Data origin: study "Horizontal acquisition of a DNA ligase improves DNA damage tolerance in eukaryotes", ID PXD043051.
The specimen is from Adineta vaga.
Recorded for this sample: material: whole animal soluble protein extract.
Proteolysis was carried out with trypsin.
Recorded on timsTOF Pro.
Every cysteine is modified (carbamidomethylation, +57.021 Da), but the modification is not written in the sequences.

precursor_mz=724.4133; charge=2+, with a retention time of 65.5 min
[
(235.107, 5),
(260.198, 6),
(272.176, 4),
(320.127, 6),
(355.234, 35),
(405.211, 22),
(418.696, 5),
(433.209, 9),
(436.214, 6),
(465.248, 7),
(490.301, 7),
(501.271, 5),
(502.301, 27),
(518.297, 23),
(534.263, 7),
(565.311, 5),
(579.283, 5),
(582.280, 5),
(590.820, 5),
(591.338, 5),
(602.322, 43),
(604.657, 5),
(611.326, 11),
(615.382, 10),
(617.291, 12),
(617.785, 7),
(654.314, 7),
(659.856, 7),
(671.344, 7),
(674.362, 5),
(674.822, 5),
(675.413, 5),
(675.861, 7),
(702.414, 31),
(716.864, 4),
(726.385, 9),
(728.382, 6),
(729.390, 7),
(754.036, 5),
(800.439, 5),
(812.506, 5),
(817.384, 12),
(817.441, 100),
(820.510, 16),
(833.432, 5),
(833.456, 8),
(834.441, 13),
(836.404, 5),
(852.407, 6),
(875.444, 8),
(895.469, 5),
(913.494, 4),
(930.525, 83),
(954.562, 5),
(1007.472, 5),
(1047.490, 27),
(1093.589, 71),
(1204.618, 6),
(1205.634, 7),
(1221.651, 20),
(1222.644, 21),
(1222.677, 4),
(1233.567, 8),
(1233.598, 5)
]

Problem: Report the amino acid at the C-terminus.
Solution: K, that is, lysine.

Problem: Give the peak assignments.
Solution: 260.198 y2 +LK, 502.301 y4 +NQ, 615.382 y5 +I, 702.414 y6 +S, 817.441 y7 +D, 930.525 y8 +I, 1093.589 y9 +Y, 1221.651 y10 +Q, 611.326 y10^2, 355.234 b3 +ILQ, 518.297 b4 +Y, 833.432 b7 +IDS, 913.494 y8-NH3, 1204.618 y10-NH3, 602.322 y10-H2O^2, 501.271 b4-NH3, 490.301 a4, 405.211 LQY internal, 1222.644 y10 iso1

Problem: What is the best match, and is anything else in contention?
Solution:
* ILQYIDSINQLK: 99%

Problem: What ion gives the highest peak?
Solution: The peak at m/z 817.441 belongs to y7, i.e. the last 7 residues (DSINQLK), charge 1+.

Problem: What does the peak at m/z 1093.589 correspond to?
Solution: The peak at m/z 1093.589 belongs to y9, i.e. the last 9 residues (YIDSINQLK), charge 1+.